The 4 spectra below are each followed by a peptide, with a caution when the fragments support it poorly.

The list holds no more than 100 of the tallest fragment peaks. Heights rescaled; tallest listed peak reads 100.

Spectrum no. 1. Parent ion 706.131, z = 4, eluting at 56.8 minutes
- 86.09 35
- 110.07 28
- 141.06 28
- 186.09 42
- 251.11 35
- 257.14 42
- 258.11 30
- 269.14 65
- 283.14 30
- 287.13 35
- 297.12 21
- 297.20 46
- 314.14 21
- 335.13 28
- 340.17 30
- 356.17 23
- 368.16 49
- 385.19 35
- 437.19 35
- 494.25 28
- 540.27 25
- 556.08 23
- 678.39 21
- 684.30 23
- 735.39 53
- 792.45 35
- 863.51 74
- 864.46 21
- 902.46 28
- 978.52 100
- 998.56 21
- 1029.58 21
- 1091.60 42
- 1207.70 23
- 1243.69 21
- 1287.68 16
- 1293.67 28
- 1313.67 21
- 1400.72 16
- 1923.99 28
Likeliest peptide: GAANASAGPGAVAGKLSFTTIDANDFLRK picked at isotope +1 (tentative)
Peak labels: 978.52 [y8], 368.16 [b5-NH3], 1091.60 [y9], 385.19 [b5], 792.45 [y6], 297.12 [b4-NH3], 678.39 [y5], 998.56 [y18++]

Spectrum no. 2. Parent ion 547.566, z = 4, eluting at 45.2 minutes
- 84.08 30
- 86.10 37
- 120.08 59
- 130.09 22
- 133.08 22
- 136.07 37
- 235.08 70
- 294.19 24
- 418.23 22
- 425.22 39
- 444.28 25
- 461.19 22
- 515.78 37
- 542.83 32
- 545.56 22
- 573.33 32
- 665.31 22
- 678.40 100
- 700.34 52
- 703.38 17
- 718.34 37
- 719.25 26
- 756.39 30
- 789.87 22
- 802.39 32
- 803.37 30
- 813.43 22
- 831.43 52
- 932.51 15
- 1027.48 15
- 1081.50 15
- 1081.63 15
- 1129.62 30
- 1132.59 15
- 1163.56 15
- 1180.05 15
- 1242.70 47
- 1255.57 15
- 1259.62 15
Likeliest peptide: KNPYNTLILVNDKGEIVQK picked at isotope +1 (good)
Chemical formula: C98H164N26O30
Source protein: Aliphatic amidase (amiE, O25067)
Peak labels: 678.40 [y12++], 700.34 [b6-H2O], 831.43 [b7], 1242.70 [y11], 515.78 [y9++], 86.10 [immonium L/I], 718.34 [b6], 1129.62 [y10], 813.43 [b7-H2O]

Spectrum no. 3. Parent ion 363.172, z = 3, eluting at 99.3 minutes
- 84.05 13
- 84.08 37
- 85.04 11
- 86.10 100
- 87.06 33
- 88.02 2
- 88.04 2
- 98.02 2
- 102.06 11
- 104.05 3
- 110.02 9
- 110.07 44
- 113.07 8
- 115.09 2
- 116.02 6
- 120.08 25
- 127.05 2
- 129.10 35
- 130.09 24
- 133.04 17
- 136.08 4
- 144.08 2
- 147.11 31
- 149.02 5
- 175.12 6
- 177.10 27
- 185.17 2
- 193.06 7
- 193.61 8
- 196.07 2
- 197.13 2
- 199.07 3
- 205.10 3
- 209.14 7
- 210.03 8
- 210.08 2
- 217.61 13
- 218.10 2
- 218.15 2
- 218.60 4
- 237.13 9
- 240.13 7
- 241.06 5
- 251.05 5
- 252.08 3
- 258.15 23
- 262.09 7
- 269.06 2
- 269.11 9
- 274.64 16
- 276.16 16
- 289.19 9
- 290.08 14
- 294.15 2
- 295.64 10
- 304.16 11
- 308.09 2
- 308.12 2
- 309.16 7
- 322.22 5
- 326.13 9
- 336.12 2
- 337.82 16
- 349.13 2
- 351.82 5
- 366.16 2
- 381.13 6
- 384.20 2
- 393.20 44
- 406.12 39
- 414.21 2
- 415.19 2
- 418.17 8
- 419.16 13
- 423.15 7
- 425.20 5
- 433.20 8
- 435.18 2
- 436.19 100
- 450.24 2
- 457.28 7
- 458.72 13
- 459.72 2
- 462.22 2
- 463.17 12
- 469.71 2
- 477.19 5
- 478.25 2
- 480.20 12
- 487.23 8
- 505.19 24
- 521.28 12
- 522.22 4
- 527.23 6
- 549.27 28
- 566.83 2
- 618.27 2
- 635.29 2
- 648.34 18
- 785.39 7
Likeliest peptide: NGMHVIC(cam)EK (firm)
Chemical formula: C44H74N14O14S2
Peak labels: 436.19 [y3], 86.10 [immonium L/I], 393.20 [y6++], 110.07 [immonium H], 84.08 [immonium K-NH3], 129.10 [y1-H2O], 87.06 [a1], 147.11 [y1], 549.27 [y4], 130.09 [y1-NH3], 258.15 [y2-H2O], 648.34 [y5], 133.04 [immonium C(cam)], 276.16 [y2], 290.08 [internal-C(cam)E], 458.72 [y7++], 419.16 [y3-NH3], 84.05 [immonium E-H2O], 102.06 [immonium E], 326.13 [internal-GMH], 237.13 [internal-HV], 269.11 [internal-MH], 487.23 [y8++], 418.17 [y3-H2O], 262.09 [internal-C(cam)E-CO], 785.39 [y6], 209.14 [internal-HV-CO], 423.15 [b4-NH3], 425.20 [internal-GMHV], 218.60 [y3++], 522.22 [b5-NH3], 104.05 [immonium M], 384.20 [y6-H2O++], 635.29 [b6-NH3], 144.08 [a2], 210.08 [y3-NH3++]

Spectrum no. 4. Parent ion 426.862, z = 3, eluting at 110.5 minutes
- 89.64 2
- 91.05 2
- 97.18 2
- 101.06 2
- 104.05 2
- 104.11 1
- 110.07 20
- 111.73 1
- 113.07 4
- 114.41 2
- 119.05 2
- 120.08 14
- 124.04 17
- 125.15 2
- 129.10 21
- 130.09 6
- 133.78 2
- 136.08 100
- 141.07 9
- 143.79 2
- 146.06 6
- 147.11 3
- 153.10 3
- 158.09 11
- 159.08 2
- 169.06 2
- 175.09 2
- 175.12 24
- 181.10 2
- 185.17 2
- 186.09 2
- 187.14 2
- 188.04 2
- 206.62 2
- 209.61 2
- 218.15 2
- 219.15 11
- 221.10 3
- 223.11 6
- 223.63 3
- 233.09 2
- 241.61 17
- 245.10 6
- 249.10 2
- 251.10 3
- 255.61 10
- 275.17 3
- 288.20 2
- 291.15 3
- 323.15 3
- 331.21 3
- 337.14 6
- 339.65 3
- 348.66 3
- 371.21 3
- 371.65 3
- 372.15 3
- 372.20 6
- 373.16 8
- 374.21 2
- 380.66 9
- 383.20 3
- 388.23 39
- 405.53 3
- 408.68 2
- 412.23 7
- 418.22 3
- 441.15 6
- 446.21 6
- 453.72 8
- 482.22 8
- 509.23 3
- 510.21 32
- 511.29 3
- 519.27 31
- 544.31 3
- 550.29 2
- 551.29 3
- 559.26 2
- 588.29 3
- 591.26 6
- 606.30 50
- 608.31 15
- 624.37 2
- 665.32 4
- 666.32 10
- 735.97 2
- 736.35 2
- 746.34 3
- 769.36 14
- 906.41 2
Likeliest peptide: PM(ox)QHYSMGGVR (firm)
Chemical formula: C53H83N17O16S2
Source protein: Fumarate reductase flavoprotein subunit (frdA, O06913)
Peak labels: 136.08 [immonium Y], 606.30 [y6], 388.23 [y4], 510.21 [b4], 519.27 [y5], 175.12 [y1], 110.07 [immonium H], 769.36 [y7], 158.09 [y1-NH3], 255.61 [b4++], 380.66 [b6++], 373.16 [b3], 453.72 [y8++], 591.26 [y10++], 223.11 [internal-YS-CO], 446.21 [b4-CH4SO], 337.14 [b5++], 245.10 [b2], 588.29 [y6-H2O], 371.65 [b6-H2O++], 251.10 [internal-YS], 331.21 [y3], 509.23 [y9-NH3++], 371.21 [y4-NH3], 104.05 [immonium M], 906.41 [y8], 559.26 [y10-CH4SO++], 181.10 [b2-CH4SO], 233.09 [internal-YS-H2O]

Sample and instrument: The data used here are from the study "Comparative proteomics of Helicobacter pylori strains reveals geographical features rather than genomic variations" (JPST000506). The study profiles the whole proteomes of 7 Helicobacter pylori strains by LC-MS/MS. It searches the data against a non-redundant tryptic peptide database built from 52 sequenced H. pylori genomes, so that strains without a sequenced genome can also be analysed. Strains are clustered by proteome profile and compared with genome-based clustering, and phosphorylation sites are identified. Digested with trypsin.